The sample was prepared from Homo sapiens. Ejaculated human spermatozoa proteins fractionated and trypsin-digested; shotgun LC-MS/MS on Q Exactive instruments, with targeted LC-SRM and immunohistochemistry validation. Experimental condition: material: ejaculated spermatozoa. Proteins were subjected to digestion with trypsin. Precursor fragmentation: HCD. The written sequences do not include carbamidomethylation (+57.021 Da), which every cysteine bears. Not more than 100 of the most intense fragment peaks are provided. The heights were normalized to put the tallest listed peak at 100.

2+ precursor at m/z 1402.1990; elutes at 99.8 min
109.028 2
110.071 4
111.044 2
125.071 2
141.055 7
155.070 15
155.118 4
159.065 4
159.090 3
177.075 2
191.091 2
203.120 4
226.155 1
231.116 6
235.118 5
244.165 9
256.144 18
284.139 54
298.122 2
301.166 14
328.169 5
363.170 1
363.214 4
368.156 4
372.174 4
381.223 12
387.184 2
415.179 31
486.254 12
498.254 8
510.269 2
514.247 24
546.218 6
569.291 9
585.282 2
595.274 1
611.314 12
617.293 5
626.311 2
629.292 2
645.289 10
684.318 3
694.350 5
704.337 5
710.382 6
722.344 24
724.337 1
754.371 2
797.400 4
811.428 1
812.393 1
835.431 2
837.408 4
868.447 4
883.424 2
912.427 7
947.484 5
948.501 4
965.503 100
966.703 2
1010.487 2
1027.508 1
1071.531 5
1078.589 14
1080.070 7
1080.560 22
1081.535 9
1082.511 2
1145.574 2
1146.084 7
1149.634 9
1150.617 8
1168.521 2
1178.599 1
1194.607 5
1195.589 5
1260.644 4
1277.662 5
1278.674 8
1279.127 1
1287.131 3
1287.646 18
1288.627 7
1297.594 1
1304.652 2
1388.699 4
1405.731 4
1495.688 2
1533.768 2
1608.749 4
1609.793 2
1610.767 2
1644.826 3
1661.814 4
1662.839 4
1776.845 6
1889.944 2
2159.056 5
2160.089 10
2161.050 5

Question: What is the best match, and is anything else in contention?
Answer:
#1 VMPWMPTALDQQQQALPGTVTEHPK - 99%

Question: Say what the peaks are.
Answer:
y(2) +PK: 244.17
y(3) +H: 381.22
y(4) +E: 510.27
y(5) +T: 611.31
y(6) +V: 710.38
y(7) +T: 811.43
y(8) +G: 868.45
y(9) +P: 965.50
y(10) +L: 1078.59
y(11) +A: 1149.63
y(13) +QQ: 1405.73
y(17): 1889.94
y(20)^2 +PTA: 1080.07
y(21)^2 +M: 1145.57
y(23)^2 +PW: 1287.13
b(2) +VM: 231.12
b(3) +P: 328.17
b(4) +W: 514.25
b(5) +M: 645.29
b(9): 1027.51
y(2)-18: 226.16
y(3)-18: 363.21
y(9)-18: 947.48
y(12)-17: 1260.64
y(13)-17: 1388.70
y(15)-17: 1644.83
y(20)-17^2: 1071.53
b(6)-18: 724.34
a(2): 203.12
a(4): 486.25
a(5): 617.29
internal-TEH: 368.16
internal-MPW: 415.18
internal-PTALD: 498.25
internal-MPWM: 546.22
internal-PGTVTE: 585.28
internal-PTALDQ: 626.31
internal-PWMPTA: 684.32
immonium H: 110.07
immonium W: 159.09

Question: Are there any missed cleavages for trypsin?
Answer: No.

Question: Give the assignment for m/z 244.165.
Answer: m/z 244.165 = y(2); the last 2 residues (PK), charge 1+.

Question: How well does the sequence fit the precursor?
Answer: The calculated m/z is 1402.1989, so the error is +0.1 ppm.